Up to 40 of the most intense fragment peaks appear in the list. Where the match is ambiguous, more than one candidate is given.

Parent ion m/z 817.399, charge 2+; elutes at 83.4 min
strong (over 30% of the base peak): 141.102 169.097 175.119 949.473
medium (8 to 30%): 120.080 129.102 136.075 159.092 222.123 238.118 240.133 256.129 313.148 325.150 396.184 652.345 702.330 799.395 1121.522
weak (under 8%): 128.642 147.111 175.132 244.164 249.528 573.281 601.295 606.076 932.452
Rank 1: APASSVGDPAEYGTGVR, highly likely
Modifications: none
Molecular formula: C69H108N20O26
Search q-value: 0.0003
Termini: one end was not made by the enzyme
Order taken from the database: A1-P2, S4-V6, G7-D8, P9-E11, Y12-V16
Peak identities: y9 = 949.473; b2 = 169.097; y1 = 175.119; a2 = 141.102; internal PAS = 256.129; y11 = 1121.522; internal PAS-H2O = 238.118; b3 = 240.133; y6 = 652.345; imm(Y) = 136.075; b5-H2O = 396.184; b3-H2O = 222.123; y9-NH3 = 932.452

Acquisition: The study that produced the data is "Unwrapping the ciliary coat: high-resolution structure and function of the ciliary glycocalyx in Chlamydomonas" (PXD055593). The material is from Chlamydomonas reinhardtii. Cleavage enzyme: trypsin. Tandem mass spectra were obtained on Q Exactive HF by means of HCD fragmentation.